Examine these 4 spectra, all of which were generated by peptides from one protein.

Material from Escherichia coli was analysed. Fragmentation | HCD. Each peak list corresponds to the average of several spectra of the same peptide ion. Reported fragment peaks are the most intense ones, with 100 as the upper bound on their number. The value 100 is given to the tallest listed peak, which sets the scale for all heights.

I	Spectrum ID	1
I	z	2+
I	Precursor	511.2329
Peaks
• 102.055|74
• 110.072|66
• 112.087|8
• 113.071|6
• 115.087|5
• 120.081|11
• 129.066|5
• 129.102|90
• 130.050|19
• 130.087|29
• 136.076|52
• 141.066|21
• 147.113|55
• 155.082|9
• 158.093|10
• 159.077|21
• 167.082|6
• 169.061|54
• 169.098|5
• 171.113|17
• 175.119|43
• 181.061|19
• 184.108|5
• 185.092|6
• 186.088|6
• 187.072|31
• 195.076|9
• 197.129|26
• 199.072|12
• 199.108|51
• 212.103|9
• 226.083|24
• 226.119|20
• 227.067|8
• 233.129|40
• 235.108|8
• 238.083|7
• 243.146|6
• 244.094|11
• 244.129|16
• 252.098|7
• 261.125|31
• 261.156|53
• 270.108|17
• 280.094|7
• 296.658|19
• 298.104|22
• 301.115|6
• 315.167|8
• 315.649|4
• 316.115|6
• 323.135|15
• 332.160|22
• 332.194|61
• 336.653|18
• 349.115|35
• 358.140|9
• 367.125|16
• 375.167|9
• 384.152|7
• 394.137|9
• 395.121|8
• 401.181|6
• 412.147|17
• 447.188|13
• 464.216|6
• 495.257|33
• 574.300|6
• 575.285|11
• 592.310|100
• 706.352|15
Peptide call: EGENPYANK (confidence 99%)
Ion assignments:
- y_1+, 147.11
- y_2+, 261.16
- y_3+, 332.19
- y_4+, 495.26
- y_5+, 592.31
- y_5++, 296.66
- y_6+, 706.35
- b_2+, 187.07
- b_3+, 316.12
- y_1-H2O+, 129.10
- y_1-NH3+, 130.09
- y_2-H2O+, 243.15
- y_2-NH3+, 244.13
- y_3-NH3+, 315.17
- y_5-NH3+, 575.29
- b_2-H2O+, 169.06
- b_3-H2O+, 298.10
- b_4-H2O+, 412.15
- a_1+, 102.06
- a_2+, 159.08
- internal AN-CO, 158.09
- internal NP-CO, 184.11
- internal AN, 186.09
- internal NP, 212.10
- internal EN-H2O, 226.08
- internal PY-CO, 233.13
- internal YA, 235.11
- internal EN, 244.09
- internal PY, 261.13
- internal GEN, 301.12
- internal PYA, 332.16
- internal NPY, 375.17
- imm. Y, 136.08

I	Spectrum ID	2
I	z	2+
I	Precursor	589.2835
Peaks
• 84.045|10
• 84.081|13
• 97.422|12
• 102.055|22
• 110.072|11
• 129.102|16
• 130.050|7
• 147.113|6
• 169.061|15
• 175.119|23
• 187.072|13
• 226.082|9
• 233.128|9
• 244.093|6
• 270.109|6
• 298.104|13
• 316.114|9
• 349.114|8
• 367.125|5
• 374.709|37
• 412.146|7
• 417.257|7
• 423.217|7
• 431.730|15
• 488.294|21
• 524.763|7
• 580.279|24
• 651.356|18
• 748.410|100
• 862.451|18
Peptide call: EGENPYANKR (confidence 99%)
Ion assignments:
- y_1+, 175.12
- y_3+, 417.26
- y_4+, 488.29
- y_5+, 651.36
- y_6+, 748.41
- y_6++, 374.71
- y_7+, 862.45
- y_7++, 431.73
- y_9++, 524.76
- b_2+, 187.07
- b_3+, 316.11
- y_7-NH3++, 423.22
- b_2-H2O+, 169.06
- b_3-H2O+, 298.10
- b_4-H2O+, 412.15
- a_1+, 102.06
- prec-H2O++, 580.28
- internal EN-H2O, 226.08
- internal EN, 244.09
- imm. E-H2O, 84.05
- imm. K-NH3, 84.08

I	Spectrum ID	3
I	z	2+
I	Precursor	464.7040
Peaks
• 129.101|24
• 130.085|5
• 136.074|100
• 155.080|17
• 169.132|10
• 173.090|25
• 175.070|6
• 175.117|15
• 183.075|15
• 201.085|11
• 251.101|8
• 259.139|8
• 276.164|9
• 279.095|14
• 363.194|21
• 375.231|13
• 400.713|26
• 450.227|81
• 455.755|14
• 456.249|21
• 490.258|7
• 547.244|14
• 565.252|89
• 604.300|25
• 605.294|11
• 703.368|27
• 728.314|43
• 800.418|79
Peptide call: EAYDSSTR (confidence 99%)
Ion assignments:
- y_1+, 175.12
- y_2+, 276.16
- y_3+, 363.19
- y_4+, 450.23
- y_5+, 565.25
- y_6+, 728.31
- b_2+, 201.09
- y_2-NH3+, 259.14
- y_5-H2O+, 547.24
- b_2-H2O+, 183.08
- a_2+, 173.09
- internal SS, 175.07
- internal YD-CO, 251.10
- internal YD, 279.10
- imm. Y, 136.07

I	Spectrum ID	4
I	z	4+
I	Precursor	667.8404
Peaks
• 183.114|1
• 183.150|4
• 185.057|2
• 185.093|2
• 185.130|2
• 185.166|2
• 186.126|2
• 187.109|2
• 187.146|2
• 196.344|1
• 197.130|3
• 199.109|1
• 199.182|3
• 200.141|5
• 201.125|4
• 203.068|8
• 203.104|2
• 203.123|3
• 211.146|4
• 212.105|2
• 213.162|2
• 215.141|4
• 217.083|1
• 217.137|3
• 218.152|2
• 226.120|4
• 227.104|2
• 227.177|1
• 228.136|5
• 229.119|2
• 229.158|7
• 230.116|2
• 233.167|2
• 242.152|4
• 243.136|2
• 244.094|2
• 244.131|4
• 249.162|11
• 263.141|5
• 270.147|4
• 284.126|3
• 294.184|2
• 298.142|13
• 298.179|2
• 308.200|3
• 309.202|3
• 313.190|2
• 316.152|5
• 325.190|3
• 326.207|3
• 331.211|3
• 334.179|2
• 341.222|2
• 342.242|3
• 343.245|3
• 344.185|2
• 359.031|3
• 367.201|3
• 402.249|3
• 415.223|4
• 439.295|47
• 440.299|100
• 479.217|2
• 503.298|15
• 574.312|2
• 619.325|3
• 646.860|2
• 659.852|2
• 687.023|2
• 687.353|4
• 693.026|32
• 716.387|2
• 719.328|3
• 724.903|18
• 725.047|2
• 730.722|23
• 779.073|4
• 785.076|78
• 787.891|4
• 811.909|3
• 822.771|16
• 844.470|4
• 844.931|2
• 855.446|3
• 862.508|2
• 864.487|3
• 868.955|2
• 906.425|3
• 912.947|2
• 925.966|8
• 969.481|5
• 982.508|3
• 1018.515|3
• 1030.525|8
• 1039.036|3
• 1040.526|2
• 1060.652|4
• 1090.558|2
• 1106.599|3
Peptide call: DSIYIPMERDGREYVLIDTAGVR (confidence 99%)
Ion assignments:
- y_3+, 331.21
- y_4+, 402.25
- y_5+, 503.30
- y_13++, 724.90
- y_18++, 1039.04
- y_18+++, 693.03
- y_19+++, 730.72
- y_20+++, 785.08
- y_21+++, 822.77
- b_2+, 203.07
- b_3+, 316.15
- b_4+, 479.22
- b_15++, 912.95
- b_16++, 969.48
- y_13-NH3++, 716.39
- y_18-NH3++, 1030.53
- b_2-H2O+, 185.06
- b_3-H2O+, 298.14
- internal SI-H2O, 183.11
- internal IP-CO, 183.15
- internal VL-CO, 185.17
- internal LI-CO, 199.18
- internal SI, 201.13
- internal IP, 211.15
- internal TAG-H2O, 212.11
- internal VL, 213.16
- internal DT, 217.08
- internal LI, 227.18
- internal AGV, 228.14
- internal ID, 229.12
- internal TAG, 230.12
- internal YV, 263.14

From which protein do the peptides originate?
GTPase Der (der, P0A6P5).

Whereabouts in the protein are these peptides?
DSIYIPMERDGREYVLIDTAGVR (239-261), EAYDSSTR (370-377), EGENPYANK (459-467), EGENPYANKR (459-468).

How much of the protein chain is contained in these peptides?
41 of its 490 residues (8%).